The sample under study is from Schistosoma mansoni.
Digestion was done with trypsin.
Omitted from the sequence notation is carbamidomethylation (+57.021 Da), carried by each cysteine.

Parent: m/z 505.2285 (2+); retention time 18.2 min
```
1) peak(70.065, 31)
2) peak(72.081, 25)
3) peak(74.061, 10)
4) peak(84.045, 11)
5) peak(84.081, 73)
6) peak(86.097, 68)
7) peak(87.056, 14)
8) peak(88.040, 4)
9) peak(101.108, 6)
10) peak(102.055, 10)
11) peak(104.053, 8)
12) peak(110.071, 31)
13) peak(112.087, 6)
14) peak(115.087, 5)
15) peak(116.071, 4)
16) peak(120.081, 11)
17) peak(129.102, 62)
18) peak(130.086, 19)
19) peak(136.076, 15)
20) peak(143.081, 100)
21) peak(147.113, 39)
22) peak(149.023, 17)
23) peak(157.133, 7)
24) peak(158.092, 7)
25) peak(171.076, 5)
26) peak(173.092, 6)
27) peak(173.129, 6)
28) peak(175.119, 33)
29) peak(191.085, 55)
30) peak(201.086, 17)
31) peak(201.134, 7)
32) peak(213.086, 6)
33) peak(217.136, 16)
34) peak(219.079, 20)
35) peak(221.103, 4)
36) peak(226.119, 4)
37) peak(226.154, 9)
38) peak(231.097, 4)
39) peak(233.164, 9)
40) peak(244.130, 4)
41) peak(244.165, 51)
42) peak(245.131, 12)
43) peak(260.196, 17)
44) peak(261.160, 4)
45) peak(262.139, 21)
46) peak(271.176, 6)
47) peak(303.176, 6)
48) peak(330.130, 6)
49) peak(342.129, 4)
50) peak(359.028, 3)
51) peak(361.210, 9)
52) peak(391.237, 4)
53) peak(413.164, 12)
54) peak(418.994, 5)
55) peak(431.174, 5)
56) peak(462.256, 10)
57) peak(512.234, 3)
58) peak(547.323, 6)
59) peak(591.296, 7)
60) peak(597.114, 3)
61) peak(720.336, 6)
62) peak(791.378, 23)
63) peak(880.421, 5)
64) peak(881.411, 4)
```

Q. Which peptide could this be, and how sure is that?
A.
* SMAEETVDK, probability 99%

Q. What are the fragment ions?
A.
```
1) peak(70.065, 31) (unassigned)
2) peak(72.081, 25) (V immonium)
3) peak(74.061, 10) (T immonium)
4) peak(84.045, 11) (E-H2O immonium)
5) peak(84.081, 73) (K-NH3 immonium)
6) peak(86.097, 68) (unassigned)
7) peak(87.056, 14) (unassigned)
8) peak(88.040, 4) (D immonium)
9) peak(101.108, 6) (K immonium)
10) peak(102.055, 10) (E immonium)
11) peak(104.053, 8) (M immonium)
12) peak(110.071, 31) (unassigned)
13) peak(112.087, 6) (unassigned)
14) peak(115.087, 5) (unassigned)
15) peak(116.071, 4) (unassigned)
16) peak(120.081, 11) (unassigned)
17) peak(129.102, 62) (y1-H2O)
18) peak(130.086, 19) (y1-NH3)
19) peak(136.076, 15) (unassigned)
20) peak(143.081, 100) (unassigned)
21) peak(147.113, 39) (y1)
22) peak(149.023, 17) (unassigned)
23) peak(157.133, 7) (unassigned)
24) peak(158.092, 7) (unassigned)
25) peak(171.076, 5) (unassigned)
26) peak(173.092, 6) (unassigned)
27) peak(173.129, 6) (unassigned)
28) peak(175.119, 33) (unassigned)
29) peak(191.085, 55) (a2)
30) peak(201.086, 17) (unassigned)
31) peak(201.134, 7) (unassigned)
32) peak(213.086, 6) (unassigned)
33) peak(217.136, 16) (unassigned)
34) peak(219.079, 20) (b2)
35) peak(221.103, 4) (unassigned)
36) peak(226.119, 4) (unassigned)
37) peak(226.154, 9) (unassigned)
38) peak(231.097, 4) (unassigned)
39) peak(233.164, 9) (unassigned)
40) peak(244.130, 4) (y2-H2O)
41) peak(244.165, 51) (unassigned)
42) peak(245.131, 12) (unassigned)
43) peak(260.196, 17) (unassigned)
44) peak(261.160, 4) (unassigned)
45) peak(262.139, 21) (y2)
46) peak(271.176, 6) (unassigned)
47) peak(303.176, 6) (unassigned)
48) peak(330.130, 6) (internal AEE)
49) peak(342.129, 4) (unassigned)
50) peak(359.028, 3) (unassigned)
51) peak(361.210, 9) (y3)
52) peak(391.237, 4) (unassigned)
53) peak(413.164, 12) (unassigned)
54) peak(418.994, 5) (unassigned)
55) peak(431.174, 5) (internal AEET)
56) peak(462.256, 10) (y4)
57) peak(512.234, 3) (unassigned)
58) peak(547.323, 6) (unassigned)
59) peak(591.296, 7) (y5)
60) peak(597.114, 3) (unassigned)
61) peak(720.336, 6) (y6)
62) peak(791.378, 23) (y7)
63) peak(880.421, 5) (unassigned)
64) peak(881.411, 4) (unassigned)
```

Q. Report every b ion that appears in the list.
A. b2.

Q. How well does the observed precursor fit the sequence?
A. Using the theoretical m/z of 505.2290, one obtains an error of -0.9 ppm.

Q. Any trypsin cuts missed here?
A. No, none.

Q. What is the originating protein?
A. Glycerol-3-phosphate dehydrogenase (A0A3Q0KKE9), residues 460 to 468 (other genes whose proteins hold it: 1).